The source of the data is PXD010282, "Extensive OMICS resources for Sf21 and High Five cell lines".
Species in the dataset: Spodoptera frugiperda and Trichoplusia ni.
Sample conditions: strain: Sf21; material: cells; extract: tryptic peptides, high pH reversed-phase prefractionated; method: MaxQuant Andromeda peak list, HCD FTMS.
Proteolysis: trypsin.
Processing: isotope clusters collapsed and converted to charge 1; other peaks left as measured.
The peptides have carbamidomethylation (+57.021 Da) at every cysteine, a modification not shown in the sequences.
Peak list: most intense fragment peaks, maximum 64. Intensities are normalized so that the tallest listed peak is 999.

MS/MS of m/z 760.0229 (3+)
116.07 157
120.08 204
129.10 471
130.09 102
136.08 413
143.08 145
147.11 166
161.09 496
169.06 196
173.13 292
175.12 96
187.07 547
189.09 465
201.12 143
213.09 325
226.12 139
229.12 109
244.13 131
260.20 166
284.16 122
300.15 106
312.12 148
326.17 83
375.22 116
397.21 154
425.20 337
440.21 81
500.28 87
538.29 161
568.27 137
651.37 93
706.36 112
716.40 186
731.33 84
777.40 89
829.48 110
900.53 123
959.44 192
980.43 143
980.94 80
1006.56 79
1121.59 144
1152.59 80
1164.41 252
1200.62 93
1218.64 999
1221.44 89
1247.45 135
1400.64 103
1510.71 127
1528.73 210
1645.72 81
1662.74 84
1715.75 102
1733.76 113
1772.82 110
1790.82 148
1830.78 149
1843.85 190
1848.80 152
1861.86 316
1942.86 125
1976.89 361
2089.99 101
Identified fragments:
* 147.11 = y1+
* 716.40 = y6+
* 829.48 = y7+
* 1528.73 = y13+
* 1790.82 = y15+
* 1861.86 = y16+
* 1976.89 = y17+
* 2089.99 = y18+
* 189.09 = b2+
* 1164.41 = b10+
* 129.10 = y1-H2O+
* 130.09 = y1-NH3+
* 500.28 = y4-NH3+
* 1510.71 = y13-H2O+
* 1772.82 = y15-H2O+
* 1843.85 = y16-H2O+
* 980.43 = y17-NH3++
* 284.16 = b3-H2O+
* 1247.45 = b11-H2O+
* 161.09 = a2+
* 300.15 = int IDA
* 120.08 = imm(F)
Candidate peptides:
#1 TSIDAFDNFDTIALAQQLEK and a calcium ion in place of two protons (+37.947 Da), position not fixed by the fragments (prob. 90%)
Precursor neutral mass: 2277.047 Da